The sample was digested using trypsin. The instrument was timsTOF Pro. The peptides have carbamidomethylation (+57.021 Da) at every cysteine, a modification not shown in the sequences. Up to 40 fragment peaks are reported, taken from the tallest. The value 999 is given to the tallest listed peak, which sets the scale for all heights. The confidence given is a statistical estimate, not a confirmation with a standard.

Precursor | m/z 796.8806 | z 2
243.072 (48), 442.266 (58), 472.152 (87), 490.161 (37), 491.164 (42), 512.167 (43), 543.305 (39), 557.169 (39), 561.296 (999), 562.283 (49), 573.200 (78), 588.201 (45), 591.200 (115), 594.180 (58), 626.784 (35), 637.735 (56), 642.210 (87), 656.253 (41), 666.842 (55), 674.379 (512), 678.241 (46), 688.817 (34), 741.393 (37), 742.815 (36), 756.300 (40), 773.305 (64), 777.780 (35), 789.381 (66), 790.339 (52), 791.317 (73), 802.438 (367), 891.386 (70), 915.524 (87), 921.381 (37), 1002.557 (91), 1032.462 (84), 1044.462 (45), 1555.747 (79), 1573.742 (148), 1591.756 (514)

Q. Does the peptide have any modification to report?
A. No, none to report.

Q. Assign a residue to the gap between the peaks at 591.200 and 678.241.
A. Delta = 87.041; match: serine (S) (residue mass 87.032).

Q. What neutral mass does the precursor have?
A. Mass (neutral) 1591.747 Da, computed as (m/z − 1.00728) × 2.

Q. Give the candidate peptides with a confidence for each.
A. EMNDTSLQLPSTTR (firm, 99%)

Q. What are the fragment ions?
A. 561.30: y5, 674.38: y6, 802.44: y7, 915.52: y8, 1002.56: y9, 666.84: y12++, 490.16: b4, 591.20: b5, 678.24: b6, 791.32: b7, 1032.46: b9, 543.31: y10-H2O++, 472.15: b4-H2O, 573.20: b5-H2O, 773.31: b7-H2O, 442.27: int SLQL

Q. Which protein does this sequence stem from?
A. Uncharacterized membrane protein YMR253C (YMR253C, Q04835), residues 22 to 35.

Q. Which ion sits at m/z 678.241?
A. That's b6 at m/z 678.241, in other words the first 6 residues (EMNDTS), charge 1+.

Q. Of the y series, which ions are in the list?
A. y5, y6, y7, y8, y9 and y12.

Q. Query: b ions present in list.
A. b4, b5, b6, b7 and b9.